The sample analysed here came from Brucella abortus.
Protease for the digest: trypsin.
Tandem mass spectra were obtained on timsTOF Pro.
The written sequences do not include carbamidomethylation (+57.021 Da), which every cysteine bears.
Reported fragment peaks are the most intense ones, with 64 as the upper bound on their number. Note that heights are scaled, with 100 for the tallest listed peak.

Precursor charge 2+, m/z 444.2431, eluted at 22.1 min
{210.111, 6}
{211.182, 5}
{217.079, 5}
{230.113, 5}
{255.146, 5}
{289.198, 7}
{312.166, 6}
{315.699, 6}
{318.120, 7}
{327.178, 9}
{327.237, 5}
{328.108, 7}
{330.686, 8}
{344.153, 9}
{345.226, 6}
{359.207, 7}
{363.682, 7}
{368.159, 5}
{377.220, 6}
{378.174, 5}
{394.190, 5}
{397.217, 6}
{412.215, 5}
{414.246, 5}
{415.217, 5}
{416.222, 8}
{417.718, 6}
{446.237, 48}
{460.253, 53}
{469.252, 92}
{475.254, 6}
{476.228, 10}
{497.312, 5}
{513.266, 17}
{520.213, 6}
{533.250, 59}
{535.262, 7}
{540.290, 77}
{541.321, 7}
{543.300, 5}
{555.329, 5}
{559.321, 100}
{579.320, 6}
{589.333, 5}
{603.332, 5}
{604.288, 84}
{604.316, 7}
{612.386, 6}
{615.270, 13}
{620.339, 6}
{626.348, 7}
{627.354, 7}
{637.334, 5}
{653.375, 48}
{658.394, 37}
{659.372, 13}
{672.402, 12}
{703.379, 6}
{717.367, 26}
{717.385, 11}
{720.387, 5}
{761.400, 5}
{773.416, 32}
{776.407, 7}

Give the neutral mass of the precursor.
886.472 Da. Working: subtract the proton mass 1.00728 from the m/z, then multiply by 2.

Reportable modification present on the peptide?
Yes; oxidation on M8.

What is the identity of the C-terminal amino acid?
Arginine (R)

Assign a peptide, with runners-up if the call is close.
GIIAGGPM(ox)R
Est. probability: 0.99

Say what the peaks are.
{"y(5)-CH4SO": 469.252, "y(4)": 476.228, "y(5)": 533.250, "y(6)-CH4SO": 540.290, "y(6)": 604.288, "y(7)-CH4SO": 653.375, "y(7)": 717.367}
Looks chimeric with: ESLVDGIR/2 at m/z 444.74, with y(3) 345.226, y(4) 460.253, y(5) 559.321, y(6) 672.402